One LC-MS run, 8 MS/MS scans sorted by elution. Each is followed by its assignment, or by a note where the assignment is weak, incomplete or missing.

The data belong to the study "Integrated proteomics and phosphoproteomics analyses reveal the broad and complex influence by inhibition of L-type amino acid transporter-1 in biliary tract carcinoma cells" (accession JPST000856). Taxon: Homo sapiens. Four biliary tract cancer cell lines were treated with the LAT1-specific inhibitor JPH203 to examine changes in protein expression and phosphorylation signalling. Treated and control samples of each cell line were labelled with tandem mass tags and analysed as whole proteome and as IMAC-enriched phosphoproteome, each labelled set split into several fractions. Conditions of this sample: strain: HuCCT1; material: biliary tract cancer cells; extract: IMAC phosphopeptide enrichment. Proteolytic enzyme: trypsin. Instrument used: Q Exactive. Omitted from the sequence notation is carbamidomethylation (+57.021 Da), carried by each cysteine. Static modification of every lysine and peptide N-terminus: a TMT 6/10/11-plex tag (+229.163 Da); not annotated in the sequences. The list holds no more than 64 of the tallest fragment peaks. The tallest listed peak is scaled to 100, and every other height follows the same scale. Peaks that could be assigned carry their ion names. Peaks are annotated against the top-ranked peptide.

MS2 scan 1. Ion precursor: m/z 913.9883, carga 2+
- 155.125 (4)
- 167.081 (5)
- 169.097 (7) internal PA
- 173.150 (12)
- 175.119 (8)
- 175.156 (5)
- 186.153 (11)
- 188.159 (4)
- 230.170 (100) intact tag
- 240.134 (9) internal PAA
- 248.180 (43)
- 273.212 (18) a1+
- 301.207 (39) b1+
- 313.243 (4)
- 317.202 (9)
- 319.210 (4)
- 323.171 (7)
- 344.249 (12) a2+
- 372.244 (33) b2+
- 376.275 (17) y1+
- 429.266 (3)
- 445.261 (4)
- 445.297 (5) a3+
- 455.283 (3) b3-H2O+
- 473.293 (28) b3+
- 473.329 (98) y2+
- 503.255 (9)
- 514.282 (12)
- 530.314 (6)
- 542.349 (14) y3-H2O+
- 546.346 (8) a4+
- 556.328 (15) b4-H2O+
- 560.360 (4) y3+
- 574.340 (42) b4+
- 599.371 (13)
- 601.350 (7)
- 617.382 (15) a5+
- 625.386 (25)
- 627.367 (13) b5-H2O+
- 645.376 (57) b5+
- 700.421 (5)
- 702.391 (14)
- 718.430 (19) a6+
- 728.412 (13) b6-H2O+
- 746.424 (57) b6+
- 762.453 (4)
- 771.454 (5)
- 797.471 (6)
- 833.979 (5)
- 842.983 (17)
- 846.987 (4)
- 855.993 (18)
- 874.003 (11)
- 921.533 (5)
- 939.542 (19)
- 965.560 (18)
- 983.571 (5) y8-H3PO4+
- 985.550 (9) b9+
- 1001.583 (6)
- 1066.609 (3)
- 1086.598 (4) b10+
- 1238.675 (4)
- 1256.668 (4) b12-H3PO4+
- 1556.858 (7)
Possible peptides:
  AATTATPAATT[+79.9663]SPK, probability 55%
  AATTATPAATTS[+79.9663]PK, probability 40%
The peaks do not settle the modification site.
Protein match: Ras-responsive element-binding protein 1 (RREB1, Q92766)
Species: Homo sapiens

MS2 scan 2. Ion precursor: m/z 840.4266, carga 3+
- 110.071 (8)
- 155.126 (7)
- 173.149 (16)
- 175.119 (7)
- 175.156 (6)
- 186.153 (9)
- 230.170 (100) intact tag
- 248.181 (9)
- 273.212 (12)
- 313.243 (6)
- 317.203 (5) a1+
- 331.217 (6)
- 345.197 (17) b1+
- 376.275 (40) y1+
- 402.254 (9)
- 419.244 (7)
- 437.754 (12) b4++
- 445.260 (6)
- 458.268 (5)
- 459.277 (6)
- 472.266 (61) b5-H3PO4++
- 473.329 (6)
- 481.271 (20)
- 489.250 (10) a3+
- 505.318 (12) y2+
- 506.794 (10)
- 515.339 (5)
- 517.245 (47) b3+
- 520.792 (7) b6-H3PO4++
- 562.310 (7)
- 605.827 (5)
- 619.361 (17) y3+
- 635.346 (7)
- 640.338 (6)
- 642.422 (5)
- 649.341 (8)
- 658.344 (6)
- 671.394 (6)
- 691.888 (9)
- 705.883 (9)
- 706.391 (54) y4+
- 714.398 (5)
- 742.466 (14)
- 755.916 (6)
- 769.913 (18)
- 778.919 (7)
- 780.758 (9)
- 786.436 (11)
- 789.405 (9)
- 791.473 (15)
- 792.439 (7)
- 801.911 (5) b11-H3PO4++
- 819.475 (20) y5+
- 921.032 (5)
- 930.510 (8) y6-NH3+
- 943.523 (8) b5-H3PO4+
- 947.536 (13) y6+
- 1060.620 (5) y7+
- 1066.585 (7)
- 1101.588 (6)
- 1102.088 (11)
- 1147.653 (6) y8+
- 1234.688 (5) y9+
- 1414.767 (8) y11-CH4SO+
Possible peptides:
  DGDKS[+79.9663]PM[+15.9949]SSLQISNEK, probability 99%
Molecular formula: C94[13C]12H179N23[15N]3O39PS
Monoisotopic mass: 2518.2595 Da
Share of listed intensity explained: 56%
Protein match: Death domain-associated protein 6 (DAXX, Q9UER7)
Species: Homo sapiens

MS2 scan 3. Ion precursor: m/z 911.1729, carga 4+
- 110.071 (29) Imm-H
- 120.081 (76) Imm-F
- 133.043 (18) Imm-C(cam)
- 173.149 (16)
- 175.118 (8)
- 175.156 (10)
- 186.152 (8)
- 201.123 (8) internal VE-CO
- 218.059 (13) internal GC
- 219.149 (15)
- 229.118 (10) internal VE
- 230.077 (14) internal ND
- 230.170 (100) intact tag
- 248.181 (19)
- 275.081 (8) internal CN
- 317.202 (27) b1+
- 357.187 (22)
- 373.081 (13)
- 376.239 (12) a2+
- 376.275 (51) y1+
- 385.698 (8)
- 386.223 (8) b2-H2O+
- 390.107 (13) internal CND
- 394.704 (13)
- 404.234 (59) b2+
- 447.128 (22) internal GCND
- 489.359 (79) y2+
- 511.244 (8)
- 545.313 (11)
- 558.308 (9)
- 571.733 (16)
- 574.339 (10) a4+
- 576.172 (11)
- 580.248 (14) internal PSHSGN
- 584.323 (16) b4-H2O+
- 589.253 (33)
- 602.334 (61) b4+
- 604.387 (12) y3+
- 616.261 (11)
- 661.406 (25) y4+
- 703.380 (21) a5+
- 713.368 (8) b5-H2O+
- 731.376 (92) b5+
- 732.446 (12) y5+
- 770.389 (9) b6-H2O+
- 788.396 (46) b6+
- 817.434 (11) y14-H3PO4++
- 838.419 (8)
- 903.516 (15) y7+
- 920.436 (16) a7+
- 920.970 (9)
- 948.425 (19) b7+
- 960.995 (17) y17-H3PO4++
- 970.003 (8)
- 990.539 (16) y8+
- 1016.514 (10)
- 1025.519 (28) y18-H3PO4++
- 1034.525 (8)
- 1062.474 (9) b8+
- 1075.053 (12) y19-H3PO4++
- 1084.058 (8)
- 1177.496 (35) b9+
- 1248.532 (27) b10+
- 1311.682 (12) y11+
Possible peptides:
  SSPTEGCNDAFVEVGMPRS[+79.9663]PSHSGNAGDLK, probability 95%
Molecular formula: C143[13C]8H240N41[15N]2O55PS2
Monoisotopic mass: 3640.6693 Da
Share of listed intensity explained: 80%
Protein match: Protein bicaudal C homolog 1 (BICC1, Q9H694)
Species: Homo sapiens

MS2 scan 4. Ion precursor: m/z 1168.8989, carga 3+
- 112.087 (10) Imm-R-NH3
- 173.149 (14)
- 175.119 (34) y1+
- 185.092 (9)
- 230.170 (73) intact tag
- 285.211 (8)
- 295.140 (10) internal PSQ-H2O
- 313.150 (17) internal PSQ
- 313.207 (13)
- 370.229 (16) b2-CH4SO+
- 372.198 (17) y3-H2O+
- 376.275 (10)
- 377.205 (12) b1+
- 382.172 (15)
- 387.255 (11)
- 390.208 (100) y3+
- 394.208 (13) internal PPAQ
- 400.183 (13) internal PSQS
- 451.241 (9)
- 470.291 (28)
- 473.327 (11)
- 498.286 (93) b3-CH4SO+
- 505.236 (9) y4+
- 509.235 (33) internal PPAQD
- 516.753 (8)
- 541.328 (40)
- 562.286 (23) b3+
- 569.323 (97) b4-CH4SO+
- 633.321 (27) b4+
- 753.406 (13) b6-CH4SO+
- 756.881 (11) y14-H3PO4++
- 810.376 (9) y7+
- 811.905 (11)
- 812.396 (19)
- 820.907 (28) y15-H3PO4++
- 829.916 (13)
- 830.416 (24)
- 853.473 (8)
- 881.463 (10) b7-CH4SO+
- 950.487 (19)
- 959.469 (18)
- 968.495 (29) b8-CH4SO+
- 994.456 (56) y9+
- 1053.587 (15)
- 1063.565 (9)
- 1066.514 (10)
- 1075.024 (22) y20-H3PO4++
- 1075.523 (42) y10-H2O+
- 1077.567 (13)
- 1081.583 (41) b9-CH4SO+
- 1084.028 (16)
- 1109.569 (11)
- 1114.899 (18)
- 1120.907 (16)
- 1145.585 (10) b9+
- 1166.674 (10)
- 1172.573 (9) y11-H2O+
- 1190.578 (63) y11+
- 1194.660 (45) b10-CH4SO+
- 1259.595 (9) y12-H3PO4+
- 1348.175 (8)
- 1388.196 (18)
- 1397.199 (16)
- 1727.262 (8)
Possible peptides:
  M[+15.9949]GQAPSQSLLPPAQDQPRS[+79.9663]PVPSAFSDQSR, probability 90%
Molecular formula: C143[13C]4H236N42[15N]O52PS
Monoisotopic mass: 3503.6707 Da
Share of listed intensity explained: 69%
Protein match: Serine/arginine repetitive matrix protein 2 (SRRM2, Q9UQ35)
Species: Homo sapiens

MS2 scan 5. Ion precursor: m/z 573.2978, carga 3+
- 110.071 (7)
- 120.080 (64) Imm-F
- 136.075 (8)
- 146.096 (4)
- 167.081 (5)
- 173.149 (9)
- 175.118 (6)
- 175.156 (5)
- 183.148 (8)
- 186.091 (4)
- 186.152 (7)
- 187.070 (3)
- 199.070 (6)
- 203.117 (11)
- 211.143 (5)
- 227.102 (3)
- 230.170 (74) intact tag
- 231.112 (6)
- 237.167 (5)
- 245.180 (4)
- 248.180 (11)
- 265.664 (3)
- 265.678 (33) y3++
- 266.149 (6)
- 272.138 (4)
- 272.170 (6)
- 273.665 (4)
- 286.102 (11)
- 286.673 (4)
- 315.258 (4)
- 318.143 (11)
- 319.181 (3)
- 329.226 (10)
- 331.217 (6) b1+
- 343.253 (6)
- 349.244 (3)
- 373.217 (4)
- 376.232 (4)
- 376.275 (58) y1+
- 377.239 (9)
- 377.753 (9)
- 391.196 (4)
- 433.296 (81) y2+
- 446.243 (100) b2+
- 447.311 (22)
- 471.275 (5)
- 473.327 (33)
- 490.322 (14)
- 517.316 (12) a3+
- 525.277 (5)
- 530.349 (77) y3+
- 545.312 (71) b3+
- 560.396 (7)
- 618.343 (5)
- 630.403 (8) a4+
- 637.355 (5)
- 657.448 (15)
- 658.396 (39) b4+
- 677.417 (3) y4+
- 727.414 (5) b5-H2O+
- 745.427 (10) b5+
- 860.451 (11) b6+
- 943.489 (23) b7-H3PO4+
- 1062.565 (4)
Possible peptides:
  TDVISDT[+79.9663]FPGK, probability 99%
Molecular formula: C68[13C]8H123N14[15N]2O26P
Monoisotopic mass: 1716.8741 Da
Share of listed intensity explained: 67%
Protein match: Uncharacterized protein KIAA1671 (KIAA1671, Q9BY89)
Species: Homo sapiens

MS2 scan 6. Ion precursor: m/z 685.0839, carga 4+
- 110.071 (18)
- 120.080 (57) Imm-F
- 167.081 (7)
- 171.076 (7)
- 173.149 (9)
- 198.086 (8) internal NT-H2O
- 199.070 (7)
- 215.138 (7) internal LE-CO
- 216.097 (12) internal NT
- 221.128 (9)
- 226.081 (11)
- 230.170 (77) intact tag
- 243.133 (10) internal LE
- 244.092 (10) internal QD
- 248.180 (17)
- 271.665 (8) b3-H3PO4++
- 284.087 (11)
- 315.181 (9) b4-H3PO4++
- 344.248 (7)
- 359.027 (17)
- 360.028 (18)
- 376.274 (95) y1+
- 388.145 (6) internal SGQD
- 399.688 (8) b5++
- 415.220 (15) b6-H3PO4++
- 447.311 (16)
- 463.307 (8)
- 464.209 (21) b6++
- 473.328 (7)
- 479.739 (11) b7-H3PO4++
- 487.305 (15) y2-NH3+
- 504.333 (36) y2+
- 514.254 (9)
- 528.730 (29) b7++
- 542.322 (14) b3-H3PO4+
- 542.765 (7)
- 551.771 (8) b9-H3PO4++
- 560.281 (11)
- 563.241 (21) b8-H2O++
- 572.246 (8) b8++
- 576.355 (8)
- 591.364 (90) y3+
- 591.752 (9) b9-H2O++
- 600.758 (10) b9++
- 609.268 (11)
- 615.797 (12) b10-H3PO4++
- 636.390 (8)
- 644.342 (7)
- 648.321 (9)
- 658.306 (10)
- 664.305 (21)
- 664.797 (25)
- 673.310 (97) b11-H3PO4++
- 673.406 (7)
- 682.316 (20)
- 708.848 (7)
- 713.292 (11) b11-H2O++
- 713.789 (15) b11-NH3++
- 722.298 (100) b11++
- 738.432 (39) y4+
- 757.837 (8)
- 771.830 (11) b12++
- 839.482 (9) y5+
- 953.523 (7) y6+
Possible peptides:
  RSS[+79.9663]SAEESGQDVLENTFSQK, probability 50%
  RS[+79.9663]SSAEESGQDVLENTFSQK, probability 40%
  RSSS[+79.9663]AEESGQDVLENTFSQK, probability 5%
The peaks do not settle the modification site.
Protein match: Golgin subfamily B member 1 (GOLGB1, Q14789)
Species: Homo sapiens

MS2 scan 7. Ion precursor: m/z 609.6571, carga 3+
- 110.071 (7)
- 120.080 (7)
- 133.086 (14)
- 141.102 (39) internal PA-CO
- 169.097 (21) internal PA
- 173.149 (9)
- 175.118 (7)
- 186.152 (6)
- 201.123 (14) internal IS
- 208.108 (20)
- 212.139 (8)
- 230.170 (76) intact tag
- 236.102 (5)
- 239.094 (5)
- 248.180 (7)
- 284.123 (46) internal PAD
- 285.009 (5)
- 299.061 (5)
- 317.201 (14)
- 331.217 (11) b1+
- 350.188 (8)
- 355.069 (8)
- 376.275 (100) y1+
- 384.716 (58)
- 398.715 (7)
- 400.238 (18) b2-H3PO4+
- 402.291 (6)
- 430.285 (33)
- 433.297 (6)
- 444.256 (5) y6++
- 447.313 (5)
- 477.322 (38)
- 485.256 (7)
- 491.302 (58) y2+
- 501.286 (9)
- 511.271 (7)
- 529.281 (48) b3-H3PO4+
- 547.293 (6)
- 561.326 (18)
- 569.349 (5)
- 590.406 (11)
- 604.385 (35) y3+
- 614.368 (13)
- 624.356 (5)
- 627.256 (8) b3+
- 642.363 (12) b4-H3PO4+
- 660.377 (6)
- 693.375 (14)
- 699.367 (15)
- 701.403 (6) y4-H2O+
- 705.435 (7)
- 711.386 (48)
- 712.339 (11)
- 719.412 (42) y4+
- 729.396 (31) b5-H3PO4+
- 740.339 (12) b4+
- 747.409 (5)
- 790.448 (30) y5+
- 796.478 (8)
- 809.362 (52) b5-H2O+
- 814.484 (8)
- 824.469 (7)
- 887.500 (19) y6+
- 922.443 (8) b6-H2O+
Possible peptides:
  TS[+79.9663]EISIPADLDK, probability 98%
Molecular formula: C71[13C]8H134N15[15N]2O29P
Monoisotopic mass: 1825.9480 Da
Share of listed intensity explained: 58%
Protein match: Utrophin (UTRN, P46939)
Species: Homo sapiens

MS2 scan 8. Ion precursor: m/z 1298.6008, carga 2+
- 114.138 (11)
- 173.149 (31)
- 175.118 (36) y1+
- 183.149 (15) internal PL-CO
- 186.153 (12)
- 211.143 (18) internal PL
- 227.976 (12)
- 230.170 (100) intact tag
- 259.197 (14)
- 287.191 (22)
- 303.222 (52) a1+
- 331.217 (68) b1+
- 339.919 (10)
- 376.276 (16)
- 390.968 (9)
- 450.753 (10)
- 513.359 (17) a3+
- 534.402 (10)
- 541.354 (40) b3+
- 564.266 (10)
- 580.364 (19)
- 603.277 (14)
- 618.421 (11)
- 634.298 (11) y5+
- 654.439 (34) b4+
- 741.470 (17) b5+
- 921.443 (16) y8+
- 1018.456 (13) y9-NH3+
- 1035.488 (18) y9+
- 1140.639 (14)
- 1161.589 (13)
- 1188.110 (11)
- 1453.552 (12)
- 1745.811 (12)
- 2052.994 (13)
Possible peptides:
  TPLLSS[+79.9663]LSATS[+79.9663]NNSTVACIDR, probability 25%
  TPLLSS[+79.9663]LS[+79.9663]ATSNNSTVACIDR, probability 20%
  TPLLSS[+79.9663]LSAT[+79.9663]SNNSTVACIDR, probability 20%
  TPLLSSLS[+79.9663]ATS[+79.9663]NNSTVACIDR, probability 10%
The peaks do not settle the modification site.